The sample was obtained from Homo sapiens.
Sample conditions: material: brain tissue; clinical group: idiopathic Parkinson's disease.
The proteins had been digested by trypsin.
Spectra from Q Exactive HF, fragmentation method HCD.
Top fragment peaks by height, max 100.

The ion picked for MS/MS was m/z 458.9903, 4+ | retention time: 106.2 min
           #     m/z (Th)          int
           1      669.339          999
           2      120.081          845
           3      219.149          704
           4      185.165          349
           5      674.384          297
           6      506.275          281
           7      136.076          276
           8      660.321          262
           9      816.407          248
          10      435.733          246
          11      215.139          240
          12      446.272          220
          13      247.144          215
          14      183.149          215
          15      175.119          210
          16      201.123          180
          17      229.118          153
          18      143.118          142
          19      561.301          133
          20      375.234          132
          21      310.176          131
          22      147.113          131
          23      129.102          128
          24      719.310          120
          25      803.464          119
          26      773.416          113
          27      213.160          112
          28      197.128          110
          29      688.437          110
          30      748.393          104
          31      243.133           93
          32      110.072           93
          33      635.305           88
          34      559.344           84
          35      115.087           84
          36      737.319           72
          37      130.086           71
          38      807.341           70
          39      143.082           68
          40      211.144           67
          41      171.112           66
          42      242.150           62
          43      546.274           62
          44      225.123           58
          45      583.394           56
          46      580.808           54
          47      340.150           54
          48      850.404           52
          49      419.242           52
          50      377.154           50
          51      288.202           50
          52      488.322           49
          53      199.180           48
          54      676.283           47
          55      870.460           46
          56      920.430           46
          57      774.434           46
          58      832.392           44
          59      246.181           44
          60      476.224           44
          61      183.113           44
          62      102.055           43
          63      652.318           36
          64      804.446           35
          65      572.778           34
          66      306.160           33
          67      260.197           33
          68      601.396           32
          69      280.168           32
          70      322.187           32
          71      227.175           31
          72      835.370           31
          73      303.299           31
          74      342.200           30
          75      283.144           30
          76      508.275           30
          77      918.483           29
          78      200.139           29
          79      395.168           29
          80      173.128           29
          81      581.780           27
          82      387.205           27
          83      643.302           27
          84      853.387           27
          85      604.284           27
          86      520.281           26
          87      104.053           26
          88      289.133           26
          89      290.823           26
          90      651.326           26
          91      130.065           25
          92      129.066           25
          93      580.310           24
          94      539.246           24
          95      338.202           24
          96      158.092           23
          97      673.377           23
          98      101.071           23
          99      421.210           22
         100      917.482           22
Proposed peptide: EQHVQDIIPINSHFR, 0.99
PTMs: none; Mass error: -0.5 ppm; Cleavages seen: 9 of 14; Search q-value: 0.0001; Taxon: Homo sapiens; Order taken from the database: E1-H3, V4-D6, S12-H13
Assigned peaks:
  175.12 y1
  322.19 y2
  546.27 y4
  660.32 y5
  387.21 y6 2+
  870.46 y7
  435.73 y7 2+
  290.82 y7 3+
  395.17 b3
  737.32 b6
  850.40 b7
  158.09 y1-NH3
  643.30 y5-NH3
  377.15 b3-H2O
  476.22 b4-H2O
  604.28 b5-H2O
  719.31 b6-H2O
  832.39 b7-H2O
  102.06 a1
  342.20 int DII
  101.07 Q immonium
  110.07 H immonium
  120.08 F immonium
Likely also present: VFYSLMR [z=2] - b2 247.14, y2 306.16, y3 419.24, y4 506.28, y5 669.34, y6 816.41